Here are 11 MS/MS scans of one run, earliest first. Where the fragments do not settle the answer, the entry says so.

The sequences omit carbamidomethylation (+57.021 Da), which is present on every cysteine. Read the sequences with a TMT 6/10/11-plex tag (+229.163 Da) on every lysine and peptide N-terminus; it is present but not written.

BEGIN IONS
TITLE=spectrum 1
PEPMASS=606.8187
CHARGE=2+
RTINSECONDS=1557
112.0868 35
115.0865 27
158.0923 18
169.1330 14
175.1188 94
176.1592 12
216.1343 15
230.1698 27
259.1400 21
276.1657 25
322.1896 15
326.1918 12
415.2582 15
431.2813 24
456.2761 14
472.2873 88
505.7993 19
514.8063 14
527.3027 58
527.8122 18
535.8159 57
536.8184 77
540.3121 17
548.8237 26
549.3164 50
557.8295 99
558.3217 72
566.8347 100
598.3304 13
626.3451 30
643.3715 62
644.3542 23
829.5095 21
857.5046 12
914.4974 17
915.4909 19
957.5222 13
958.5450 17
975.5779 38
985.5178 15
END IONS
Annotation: 175.1188 = y1, 276.1657 = y2, 472.2873 = y4, 158.0923 = y1-NH3, 259.1400 = y2-NH3, 456.2761 = b2-NH3, 643.3715 = b4-H3PO4, 322.1896 = b4-H3PO4++, 557.8295 = precursor-H3PO4++, 112.0868 = imm R-NH3, 230.1698 = whole tag
ID: SRTS(+79.97)PVTR [90%]

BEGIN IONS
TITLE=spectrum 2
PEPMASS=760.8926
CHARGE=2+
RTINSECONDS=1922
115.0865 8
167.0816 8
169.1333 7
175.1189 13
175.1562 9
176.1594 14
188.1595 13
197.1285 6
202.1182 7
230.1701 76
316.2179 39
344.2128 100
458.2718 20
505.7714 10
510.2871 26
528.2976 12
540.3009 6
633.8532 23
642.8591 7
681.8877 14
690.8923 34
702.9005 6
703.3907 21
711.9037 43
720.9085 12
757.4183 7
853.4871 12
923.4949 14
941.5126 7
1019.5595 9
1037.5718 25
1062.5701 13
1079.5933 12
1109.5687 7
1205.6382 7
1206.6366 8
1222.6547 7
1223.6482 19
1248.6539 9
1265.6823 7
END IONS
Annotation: 175.1189 = y1, 458.2718 = y4, 344.2128 = b1, 528.2976 = b3, 1079.5933 = y10-H3PO4, 540.3009 = y10-H3PO4++, 510.2871 = b3-H2O, 1062.5701 = b8-H3PO4, 316.2179 = a1, 711.9037 = precursor-H3PO4++, 169.1333 = int. PV-CO, 197.1285 = int. PV, 230.1701 = whole tag
ID: NPSPT(+79.97)TRPVSR [45%] or NPSPTT(+79.97)RPVSR [35%] or NPS(+79.97)PTTRPVSR [10%]
These differ only in where the modification sits.

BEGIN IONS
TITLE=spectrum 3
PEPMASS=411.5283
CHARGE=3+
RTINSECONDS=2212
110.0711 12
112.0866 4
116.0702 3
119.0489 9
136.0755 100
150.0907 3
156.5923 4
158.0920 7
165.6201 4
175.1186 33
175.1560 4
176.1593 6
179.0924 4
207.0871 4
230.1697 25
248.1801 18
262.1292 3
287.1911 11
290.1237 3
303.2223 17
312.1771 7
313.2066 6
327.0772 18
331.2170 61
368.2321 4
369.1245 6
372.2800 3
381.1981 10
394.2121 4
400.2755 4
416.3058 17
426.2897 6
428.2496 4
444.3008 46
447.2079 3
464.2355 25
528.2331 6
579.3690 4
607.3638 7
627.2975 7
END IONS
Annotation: 175.1186 = y1, 312.1771 = y2, 156.5923 = y2++, 331.2170 = b1, 444.3008 = b2, 607.3638 = b3, 158.0920 = y1-NH3, 381.1981 = y3-H3PO4, 528.2331 = y4-H3PO4, 426.2897 = b2-H2O, 303.2223 = a1, 416.3058 = a2, 579.3690 = a3, 110.0711 = imm H, 112.0866 = imm R-NH3, 136.0755 = imm Y, 230.1697 = whole tag
ID: TLYM(+15.99)S(+79.97)HR [99%]

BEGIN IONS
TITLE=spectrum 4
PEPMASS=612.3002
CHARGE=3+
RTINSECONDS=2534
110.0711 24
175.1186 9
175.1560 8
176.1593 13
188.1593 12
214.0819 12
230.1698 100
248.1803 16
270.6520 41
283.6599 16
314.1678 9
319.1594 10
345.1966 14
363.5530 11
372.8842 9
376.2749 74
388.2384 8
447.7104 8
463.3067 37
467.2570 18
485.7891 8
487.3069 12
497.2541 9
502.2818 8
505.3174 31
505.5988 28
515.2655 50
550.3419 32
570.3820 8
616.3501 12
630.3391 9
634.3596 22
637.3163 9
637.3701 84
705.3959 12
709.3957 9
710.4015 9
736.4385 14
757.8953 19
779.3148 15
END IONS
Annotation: 376.2749 = y1, 463.3067 = y2, 550.3419 = y3, 637.3701 = y4, 736.4385 = y5, 345.1966 = b1, 515.2655 = b3-H3PO4, 779.3148 = b5-H2O, 230.1698 = whole tag
ID: DTS(+79.97)PSSGSAVSSSK [80%] or DT(+79.97)SPSSGSAVSSSK [10%]
These differ only in where the modification sits.

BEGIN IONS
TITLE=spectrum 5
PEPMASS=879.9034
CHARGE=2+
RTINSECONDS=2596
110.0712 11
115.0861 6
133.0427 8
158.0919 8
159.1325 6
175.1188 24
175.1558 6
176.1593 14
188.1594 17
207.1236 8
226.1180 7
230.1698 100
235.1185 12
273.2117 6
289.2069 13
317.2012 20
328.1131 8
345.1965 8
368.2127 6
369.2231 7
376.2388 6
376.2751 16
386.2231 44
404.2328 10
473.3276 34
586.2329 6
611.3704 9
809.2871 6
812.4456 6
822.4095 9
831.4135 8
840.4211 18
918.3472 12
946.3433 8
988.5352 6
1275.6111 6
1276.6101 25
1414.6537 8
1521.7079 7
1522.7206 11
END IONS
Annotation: 175.1188 = y1, 1275.6111 = y13, 317.2012 = b1, 158.0919 = y1-NH3, 386.2231 = b2-H3PO4, 289.2069 = a1, 133.0427 = imm C(cam), 230.1698 = whole tag
ID: SS(+79.97)PTSASACGAQGLR [45%] or SSPTS(+79.97)ASACGAQGLR [5%]
These differ only in where the modification sits.

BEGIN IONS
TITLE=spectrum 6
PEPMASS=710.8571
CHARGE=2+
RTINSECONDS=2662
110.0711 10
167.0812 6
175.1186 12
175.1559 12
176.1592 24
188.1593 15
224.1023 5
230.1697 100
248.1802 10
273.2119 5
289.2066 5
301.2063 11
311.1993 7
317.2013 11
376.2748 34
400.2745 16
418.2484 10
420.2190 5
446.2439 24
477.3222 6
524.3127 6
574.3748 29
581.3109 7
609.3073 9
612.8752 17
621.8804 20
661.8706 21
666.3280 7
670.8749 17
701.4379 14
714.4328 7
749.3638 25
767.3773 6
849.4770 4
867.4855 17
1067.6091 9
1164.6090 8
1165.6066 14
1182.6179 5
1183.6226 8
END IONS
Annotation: 376.2748 = y1, 477.3222 = y2, 574.3748 = y3, 317.2013 = b1, 446.2439 = b2, 609.3073 = b3, 666.3280 = b4, 714.4328 = y5-H3PO4, 749.3638 = b5-H3PO4, 289.2066 = a1, 418.2484 = a2, 581.3109 = a3, 661.8706 = precursor-H3PO4++, 230.1697 = whole tag
ID: SEYGT(+79.97)PTK [99%]

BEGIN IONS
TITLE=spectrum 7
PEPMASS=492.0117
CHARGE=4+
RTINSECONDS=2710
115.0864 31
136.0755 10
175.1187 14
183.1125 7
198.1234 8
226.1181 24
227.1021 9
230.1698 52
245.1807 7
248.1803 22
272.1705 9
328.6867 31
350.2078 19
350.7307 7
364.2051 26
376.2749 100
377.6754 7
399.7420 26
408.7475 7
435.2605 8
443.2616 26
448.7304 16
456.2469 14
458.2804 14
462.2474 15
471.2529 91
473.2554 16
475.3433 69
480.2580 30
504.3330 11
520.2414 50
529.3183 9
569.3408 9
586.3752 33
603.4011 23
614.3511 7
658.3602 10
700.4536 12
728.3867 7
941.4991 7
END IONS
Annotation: 376.2749 = y1, 475.3433 = y2, 603.4011 = y3, 700.4536 = y4, 350.7307 = y4++, 377.6754 = b4++, 520.2414 = b7++, 586.3752 = y3-NH3, 328.6867 = b4-H3PO4++, 364.2051 = b5-H3PO4++, 941.4991 = b7-H3PO4, 471.2529 = b7-H3PO4++, 198.1234 = int. PQ-CO, 226.1181 = int. PQ, 227.1021 = int. PE, 230.1698 = whole tag
ID: NRS(+79.97)SAVDPEPQVK [55%] or NRSS(+79.97)AVDPEPQVK [45%]
These differ only in where the modification sits.

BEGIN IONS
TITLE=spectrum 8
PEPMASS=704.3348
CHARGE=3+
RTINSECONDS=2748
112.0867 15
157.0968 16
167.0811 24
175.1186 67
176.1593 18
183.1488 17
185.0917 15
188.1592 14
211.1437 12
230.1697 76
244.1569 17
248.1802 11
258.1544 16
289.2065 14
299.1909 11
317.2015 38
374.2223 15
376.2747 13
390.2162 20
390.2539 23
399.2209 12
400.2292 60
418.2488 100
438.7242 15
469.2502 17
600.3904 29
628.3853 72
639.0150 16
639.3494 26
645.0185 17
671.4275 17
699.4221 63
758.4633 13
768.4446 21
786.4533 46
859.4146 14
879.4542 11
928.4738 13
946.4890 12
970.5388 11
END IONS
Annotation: 175.1186 = y1, 400.2292 = y3, 317.2015 = b1, 418.2488 = b2, 628.3853 = b4, 699.4221 = b5, 786.4533 = b6, 970.5388 = b8, 469.2502 = y4-H3PO4, 390.2162 = y7-H3PO4++, 768.4446 = b6-H2O, 289.2065 = a1, 390.2539 = a2, 600.3904 = a4, 671.4275 = a5, 758.4633 = a6, 157.0968 = int. SP-CO, 167.0811 = int. SP-H2O, 183.1488 = int. PL-CO, 185.0917 = int. SP, 211.1437 = int. PL, 112.0867 = imm R-NH3, 230.1697 = whole tag
ID: STPLASPSPS(+79.97)PGRS(+79.97)PQR [95%]

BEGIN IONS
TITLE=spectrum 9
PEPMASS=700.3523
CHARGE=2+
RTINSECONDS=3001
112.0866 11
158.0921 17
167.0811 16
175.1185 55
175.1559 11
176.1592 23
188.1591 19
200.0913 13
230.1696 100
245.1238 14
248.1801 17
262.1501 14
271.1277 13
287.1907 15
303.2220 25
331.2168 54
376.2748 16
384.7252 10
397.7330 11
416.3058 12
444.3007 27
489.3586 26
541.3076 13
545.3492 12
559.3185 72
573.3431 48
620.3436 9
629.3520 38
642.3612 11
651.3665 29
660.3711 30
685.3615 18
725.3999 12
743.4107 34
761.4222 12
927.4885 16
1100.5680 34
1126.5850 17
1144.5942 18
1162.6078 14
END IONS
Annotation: 175.1185 = y1, 262.1501 = y2, 559.3185 = y5, 331.2168 = b1, 444.3007 = b2, 573.3431 = b3, 158.0921 = y1-NH3, 245.1238 = y2-NH3, 541.3076 = y5-H2O, 743.4107 = b5-H3PO4, 927.4885 = b7-H3PO4, 303.2220 = a1, 416.3058 = a2, 545.3492 = a3, 651.3665 = precursor-H3PO4++, 112.0866 = imm R-NH3, 230.1696 = whole tag
ID: TIETS(+79.97)PSLSR [80%] or TIETSPS(+79.97)LSR [15%]
These differ only in where the modification sits.

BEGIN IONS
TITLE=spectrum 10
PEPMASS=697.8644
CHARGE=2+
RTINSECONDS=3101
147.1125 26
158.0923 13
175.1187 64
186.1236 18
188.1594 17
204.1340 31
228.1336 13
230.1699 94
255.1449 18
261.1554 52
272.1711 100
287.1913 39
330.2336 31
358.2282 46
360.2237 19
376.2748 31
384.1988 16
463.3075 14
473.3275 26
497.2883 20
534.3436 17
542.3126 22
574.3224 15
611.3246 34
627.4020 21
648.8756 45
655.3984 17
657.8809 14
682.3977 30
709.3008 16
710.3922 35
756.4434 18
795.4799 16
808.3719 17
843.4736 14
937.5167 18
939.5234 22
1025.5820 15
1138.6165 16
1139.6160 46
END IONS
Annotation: 175.1187 = y1, 272.1711 = y2, 287.1913 = b1, 358.2282 = b2, 542.3126 = b4, 655.3984 = b5, 756.4434 = b6, 843.4736 = b7, 158.0923 = y1-NH3, 255.1449 = y2-NH3, 939.5234 = y9-H3PO4, 1025.5820 = b9-H3PO4, 330.2336 = a2, 627.4020 = a5, 648.8756 = precursor-H3PO4++, 230.1699 = whole tag
ID: GAPSITSVT(+79.97)PR [98%]

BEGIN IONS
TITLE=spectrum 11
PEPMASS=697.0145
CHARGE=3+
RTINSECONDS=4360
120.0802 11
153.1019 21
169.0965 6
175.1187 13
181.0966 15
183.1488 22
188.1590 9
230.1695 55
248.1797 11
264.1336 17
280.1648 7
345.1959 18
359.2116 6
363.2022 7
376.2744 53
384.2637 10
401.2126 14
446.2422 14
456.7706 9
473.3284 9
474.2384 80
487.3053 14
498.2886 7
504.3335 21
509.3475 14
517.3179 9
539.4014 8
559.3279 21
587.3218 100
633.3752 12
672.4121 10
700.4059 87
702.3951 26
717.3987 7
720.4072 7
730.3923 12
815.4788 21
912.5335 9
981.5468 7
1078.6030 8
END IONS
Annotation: 376.2744 = y1, 504.3335 = y2, 633.3752 = y3, 345.1959 = b1, 474.2384 = b2, 587.3218 = b3, 700.4059 = b4, 487.3053 = y2-NH3, 702.3951 = y4-H3PO4, 815.4788 = y5-H3PO4, 912.5335 = y6-H3PO4, 456.7706 = y6-H3PO4++, 981.5468 = b7-H3PO4, 1078.6030 = b8-H3PO4, 446.2422 = a2, 559.3279 = a3, 672.4121 = a4, 230.1695 = whole tag
ID: DEILPTT(+79.97)PIS(+79.97)EQK [75%] or DEILPT(+79.97)TPIS(+79.97)EQK [25%]
These differ only in where the modification sits.

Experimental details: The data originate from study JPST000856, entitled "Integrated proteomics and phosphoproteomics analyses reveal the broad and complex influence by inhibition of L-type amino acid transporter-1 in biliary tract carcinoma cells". The sample was sourced from Homo sapiens. Sample details: strain: KKU-100; material: biliary tract cancer cells; extract: IMAC phosphopeptide enrichment. Digestion was done with trypsin. Mass spectrometer used: Q Exactive.